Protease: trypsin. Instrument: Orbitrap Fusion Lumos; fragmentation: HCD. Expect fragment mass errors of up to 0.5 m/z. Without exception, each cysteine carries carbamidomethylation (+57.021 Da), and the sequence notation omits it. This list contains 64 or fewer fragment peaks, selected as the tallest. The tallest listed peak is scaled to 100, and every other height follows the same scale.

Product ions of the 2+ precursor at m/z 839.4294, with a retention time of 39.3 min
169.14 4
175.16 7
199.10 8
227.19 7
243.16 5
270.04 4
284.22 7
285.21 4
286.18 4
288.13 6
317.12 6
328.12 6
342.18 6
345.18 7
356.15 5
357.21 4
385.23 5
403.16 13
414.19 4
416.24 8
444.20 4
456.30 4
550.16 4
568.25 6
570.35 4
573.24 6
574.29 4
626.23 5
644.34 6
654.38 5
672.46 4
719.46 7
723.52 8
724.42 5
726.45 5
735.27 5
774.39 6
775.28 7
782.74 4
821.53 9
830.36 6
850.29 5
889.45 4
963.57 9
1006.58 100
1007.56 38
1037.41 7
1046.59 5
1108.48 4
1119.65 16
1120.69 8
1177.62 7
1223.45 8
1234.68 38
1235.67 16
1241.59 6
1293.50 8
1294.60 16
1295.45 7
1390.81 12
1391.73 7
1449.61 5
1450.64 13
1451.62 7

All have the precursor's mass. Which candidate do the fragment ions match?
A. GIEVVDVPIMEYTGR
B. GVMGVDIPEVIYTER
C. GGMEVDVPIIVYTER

Option: B; peptide: GVMGVDIPEVIYTER. Compare the matched b and y ions: 1 for A, 10 for B and 3 for C.

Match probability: 0.99
Assigned peaks: y1 175.16, y4 568.25, y8 1006.58, y9 1119.65, y10 1234.68, y12 1390.81, b3 288.13, b4 345.18, b5 444.20, b7 672.46, b7-H2O 654.38, a4 317.12, a5 416.24, a7 644.34, y8 13C 1007.56, y9 13C 1120.69, y10 13C 1235.67, y12 13C 1391.73